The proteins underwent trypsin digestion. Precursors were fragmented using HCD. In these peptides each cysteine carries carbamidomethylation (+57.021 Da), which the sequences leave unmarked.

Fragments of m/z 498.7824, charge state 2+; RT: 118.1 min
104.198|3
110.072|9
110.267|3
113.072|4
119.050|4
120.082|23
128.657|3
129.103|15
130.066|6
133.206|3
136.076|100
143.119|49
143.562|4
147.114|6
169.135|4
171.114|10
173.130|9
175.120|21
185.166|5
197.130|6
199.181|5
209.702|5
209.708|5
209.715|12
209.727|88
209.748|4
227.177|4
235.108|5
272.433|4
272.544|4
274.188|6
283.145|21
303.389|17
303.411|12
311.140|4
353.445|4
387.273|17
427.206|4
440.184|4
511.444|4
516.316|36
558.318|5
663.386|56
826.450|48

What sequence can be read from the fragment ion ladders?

A precursor at m/z 498.7824 with charge 2+ means a neutral mass of 995.550 Da.

The y-ion series, read from the C-terminus, with a start of 19.018 (water plus a proton):
y1 175.120: +156.102 = R
y2 274.188: +99.068 = V
y3 387.273: +113.085 = L/I
y4 516.316: +129.043 = E
y5 663.386: +147.070 = F
y6 826.450: +163.064 = Y
MH+ exceeds the last y ion by 170.11, corresponding to a gap (could be A + V, or G + L/I, in either order)

That gives [gap 170.11]YFELVR; these steps do not settle the rest. Leu and Ile weigh the same, so both are written L.

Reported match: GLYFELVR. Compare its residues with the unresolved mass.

- GL: calculated 170.106, observed 170.11
Peptide mass: 995.544 Da (calculated).

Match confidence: confident, 99%
What each peak is: 175.12 (y_1), 274.19 (y_2), 387.27 (y_3), 516.32 (y_4), 663.39 (y_5), 826.45 (y_6), 171.11 (b_2), 143.12 (a_2), 283.15 (internal YF-CO), 311.14 (internal YF), 440.18 (internal YFE), 120.08 (immonium F), 136.08 (immonium Y)